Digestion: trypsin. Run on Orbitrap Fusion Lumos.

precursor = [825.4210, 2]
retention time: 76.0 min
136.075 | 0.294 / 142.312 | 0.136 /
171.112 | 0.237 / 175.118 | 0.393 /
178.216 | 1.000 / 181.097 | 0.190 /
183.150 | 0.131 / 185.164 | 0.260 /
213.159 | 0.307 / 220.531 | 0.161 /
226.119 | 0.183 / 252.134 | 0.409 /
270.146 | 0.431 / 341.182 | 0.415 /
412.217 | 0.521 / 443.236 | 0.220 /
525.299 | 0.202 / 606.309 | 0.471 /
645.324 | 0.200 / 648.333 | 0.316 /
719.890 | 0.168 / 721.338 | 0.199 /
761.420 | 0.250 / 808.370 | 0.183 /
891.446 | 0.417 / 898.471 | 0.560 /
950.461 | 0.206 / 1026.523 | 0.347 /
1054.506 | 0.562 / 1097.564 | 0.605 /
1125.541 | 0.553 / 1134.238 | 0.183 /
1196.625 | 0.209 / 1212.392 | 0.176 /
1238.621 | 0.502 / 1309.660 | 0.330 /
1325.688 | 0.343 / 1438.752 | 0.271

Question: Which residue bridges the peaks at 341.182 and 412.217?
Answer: A residue mass of 71.037, that of alanine (A), matches the observed gap of 71.035.

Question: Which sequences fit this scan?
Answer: PTAAALAYGLDKSEDK
Assignment confidence: 99%

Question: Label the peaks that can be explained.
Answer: immonium Y 136.075, a_2 171.112, b_2-H2O 181.097, b_3-H2O 252.134, b_3 270.146, b_4 341.182, b_5 412.217, b_6 525.299, y_5 606.309, y_6 721.338, y_8 891.446, b_11-H2O 1026.523, y_9 1054.506, y_10 1125.541, y_11 1238.621, y_12 1309.660

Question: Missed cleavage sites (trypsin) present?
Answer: n = 1; after K12.

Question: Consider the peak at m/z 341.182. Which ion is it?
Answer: The annotation at m/z 341.182 is b_4, which stands for the first 4 residues (PTAA), charge 1+.

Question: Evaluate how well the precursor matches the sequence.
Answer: From the calculated m/z, 825.4227, an error of -2.0 ppm follows.

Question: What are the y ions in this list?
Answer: y5, y6, y8, y9, y10, y11 and y12.